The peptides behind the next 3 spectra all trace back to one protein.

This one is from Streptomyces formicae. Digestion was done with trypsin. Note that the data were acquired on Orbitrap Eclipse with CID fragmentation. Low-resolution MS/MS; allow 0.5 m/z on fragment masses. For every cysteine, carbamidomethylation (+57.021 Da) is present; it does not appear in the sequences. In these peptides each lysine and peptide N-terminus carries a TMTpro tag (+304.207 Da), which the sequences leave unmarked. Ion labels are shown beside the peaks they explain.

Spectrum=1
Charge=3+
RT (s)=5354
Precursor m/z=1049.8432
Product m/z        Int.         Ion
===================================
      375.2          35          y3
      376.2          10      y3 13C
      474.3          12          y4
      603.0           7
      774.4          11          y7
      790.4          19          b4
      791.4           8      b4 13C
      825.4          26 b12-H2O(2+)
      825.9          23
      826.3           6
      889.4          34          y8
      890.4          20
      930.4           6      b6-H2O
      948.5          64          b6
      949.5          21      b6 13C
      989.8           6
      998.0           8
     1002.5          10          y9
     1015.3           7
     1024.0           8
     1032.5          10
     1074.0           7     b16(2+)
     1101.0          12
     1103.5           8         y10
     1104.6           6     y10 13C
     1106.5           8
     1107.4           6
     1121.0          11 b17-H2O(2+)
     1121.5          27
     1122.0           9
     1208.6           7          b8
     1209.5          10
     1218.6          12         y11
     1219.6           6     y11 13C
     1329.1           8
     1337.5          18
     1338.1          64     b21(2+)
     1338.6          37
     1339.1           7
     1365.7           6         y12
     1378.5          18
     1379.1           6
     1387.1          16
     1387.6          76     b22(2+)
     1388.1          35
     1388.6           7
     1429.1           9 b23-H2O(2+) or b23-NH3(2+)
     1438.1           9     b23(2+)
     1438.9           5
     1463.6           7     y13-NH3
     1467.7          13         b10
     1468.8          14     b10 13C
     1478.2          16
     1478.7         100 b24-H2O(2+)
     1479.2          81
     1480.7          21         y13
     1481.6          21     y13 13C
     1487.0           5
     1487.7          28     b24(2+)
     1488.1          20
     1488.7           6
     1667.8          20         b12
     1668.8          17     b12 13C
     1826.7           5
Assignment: QDEIGTPYCVTVDFDTLDDNAVTVR, 99%

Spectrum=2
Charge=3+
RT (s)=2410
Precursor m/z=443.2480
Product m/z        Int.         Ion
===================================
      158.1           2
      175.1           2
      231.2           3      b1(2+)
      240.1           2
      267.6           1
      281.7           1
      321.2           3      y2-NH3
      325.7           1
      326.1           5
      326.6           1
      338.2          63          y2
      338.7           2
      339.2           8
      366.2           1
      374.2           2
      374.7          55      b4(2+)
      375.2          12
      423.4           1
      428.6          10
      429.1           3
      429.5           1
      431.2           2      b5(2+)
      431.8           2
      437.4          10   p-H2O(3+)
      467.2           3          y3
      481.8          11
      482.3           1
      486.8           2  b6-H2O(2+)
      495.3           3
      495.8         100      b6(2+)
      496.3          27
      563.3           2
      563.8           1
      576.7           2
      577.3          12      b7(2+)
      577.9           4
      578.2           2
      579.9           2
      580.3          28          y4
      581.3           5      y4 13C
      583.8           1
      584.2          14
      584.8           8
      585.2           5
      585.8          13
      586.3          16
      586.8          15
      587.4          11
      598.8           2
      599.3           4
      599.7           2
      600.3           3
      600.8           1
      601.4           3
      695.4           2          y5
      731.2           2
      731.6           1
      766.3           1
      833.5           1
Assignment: RTADIEYR, 99%

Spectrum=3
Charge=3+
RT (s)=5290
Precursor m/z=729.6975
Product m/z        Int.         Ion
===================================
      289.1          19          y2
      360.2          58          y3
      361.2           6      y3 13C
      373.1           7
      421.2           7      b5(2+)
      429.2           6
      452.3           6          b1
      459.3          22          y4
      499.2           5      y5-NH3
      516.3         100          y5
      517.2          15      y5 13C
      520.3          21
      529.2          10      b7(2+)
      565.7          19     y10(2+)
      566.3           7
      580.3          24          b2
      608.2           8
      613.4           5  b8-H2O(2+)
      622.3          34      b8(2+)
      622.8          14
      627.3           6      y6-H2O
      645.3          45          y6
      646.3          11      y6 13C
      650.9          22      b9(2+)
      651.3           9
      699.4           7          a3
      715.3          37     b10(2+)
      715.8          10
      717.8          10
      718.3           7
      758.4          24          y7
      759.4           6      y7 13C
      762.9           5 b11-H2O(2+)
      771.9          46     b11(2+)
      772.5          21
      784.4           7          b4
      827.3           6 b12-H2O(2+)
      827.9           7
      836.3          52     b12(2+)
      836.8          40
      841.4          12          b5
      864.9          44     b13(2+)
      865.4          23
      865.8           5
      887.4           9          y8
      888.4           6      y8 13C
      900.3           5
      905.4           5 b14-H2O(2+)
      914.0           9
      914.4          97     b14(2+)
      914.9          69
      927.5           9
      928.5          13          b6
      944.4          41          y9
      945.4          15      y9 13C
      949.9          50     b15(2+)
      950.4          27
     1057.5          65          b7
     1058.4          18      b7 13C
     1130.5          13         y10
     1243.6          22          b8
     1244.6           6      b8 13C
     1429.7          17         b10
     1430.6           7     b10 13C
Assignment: FQFGGSEWGELEGVANR, 99%

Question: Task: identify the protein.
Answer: Glycine--tRNA ligase (glyQS, A0ABY3WQY6).

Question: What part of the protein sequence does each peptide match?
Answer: RTADIEYR (264-271), FQFGGSEWGELEGVANR (272-288), QDEIGTPYCVTVDFDTLDDNAVTVR (410-434).

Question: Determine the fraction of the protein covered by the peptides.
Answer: The peptides include 50 of the 460 residues of the protein (11%).